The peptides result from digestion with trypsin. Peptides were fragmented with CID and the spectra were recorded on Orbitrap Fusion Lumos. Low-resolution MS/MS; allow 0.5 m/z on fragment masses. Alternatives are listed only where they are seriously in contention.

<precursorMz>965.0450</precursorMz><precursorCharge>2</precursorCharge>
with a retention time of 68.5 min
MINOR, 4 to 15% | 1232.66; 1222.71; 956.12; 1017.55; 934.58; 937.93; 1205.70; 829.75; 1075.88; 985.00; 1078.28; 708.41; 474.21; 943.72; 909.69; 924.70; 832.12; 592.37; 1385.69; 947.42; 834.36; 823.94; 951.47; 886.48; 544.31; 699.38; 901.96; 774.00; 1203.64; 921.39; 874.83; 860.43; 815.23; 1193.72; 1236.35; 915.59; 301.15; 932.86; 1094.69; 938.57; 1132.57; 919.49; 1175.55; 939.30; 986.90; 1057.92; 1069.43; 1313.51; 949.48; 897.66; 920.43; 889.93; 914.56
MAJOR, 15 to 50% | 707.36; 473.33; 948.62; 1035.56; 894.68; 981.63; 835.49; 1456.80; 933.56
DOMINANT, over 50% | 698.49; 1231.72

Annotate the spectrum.
473.33	y2 +PK(tmt)
544.31	y3 +A
698.49	y5 +PG
894.68	y7 +PV
981.63	y8 +S
1094.69	y9 +I
1222.71	y10 +Q
815.23	y13^2 +YQD
301.15	b1 +(tmt)-A
592.37	b3 +YQ
707.36	b4 +D
835.49	b5 +Q
948.62	b6 +I
1035.56	b7 +S
1132.57	b8 +P
1231.72	b9 +V
1385.69	b11 +PG
1456.80	b12 +A
1205.70	y10-17
1017.55	b7-18
956.12	prec-18^2
474.21	y2+i
699.38	y5+i
708.41	b4+i
949.48	b6+i
1232.66	b9+i

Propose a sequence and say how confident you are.
(tmt)-AYQDQISPVPGAPK(tmt)
Posterior probability: 99%

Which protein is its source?
Myocardin-related transcription factor A (MRTFA, Q969V6), residues 379 to 392.

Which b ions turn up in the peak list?
b1, b3, b4, b5, b6, b7, b8, b9, b11 and b12.